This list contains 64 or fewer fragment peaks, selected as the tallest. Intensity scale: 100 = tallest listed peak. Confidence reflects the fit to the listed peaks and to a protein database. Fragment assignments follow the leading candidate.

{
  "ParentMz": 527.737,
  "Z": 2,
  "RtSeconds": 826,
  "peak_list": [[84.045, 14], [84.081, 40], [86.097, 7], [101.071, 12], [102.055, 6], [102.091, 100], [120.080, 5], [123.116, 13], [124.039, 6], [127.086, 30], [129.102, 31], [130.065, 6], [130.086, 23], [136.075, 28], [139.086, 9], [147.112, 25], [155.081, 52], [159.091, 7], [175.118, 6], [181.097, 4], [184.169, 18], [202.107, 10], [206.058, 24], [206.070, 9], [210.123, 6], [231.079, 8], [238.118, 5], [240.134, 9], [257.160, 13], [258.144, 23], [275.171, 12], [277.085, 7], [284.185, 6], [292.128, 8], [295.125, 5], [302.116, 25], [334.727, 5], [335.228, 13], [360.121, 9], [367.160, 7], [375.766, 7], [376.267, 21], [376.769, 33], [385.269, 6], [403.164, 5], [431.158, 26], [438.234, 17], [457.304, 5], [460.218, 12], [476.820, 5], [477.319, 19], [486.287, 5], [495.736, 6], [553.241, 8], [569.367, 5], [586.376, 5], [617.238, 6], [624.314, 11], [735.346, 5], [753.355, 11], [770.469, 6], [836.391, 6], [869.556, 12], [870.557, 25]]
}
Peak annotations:
147.112	y1 +K
275.171	y2 +Q
438.234	y3 +Y
624.314	y4 +W
753.355	y5 +E
155.081	b2 +(+26.02)-AG
302.116	b3 +M(+15.99)
431.158	b4 +E
617.238	b5 +W
129.102	y1-H2O
130.086	y1-NH3
257.160	y2-H2O
258.144	y2-NH3
735.346	y5-H2O
836.391	y6-CH4SO
238.118	b3-CH4SO
367.160	b4-CH4SO
553.241	b5-CH4SO
127.086	a2
403.164	a4
495.736	precursor-CH4SO 2+
84.045	Imm-E-H2O
84.081	Imm-K-NH3
101.071	Imm-Q
102.055	Imm-E
136.075	Imm-Y
159.091	Imm-W
Peptide: (+26.02)-AGM(+15.99)EWYQK
Match probability: 90%
Close rivals: none close
Bonds covered: 6 of 7
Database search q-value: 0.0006
Observed mass: 1053.459 Da

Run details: Source species: Mus musculus. The peptides result from digestion with trypsin. Measured on Q Exactive (HCD).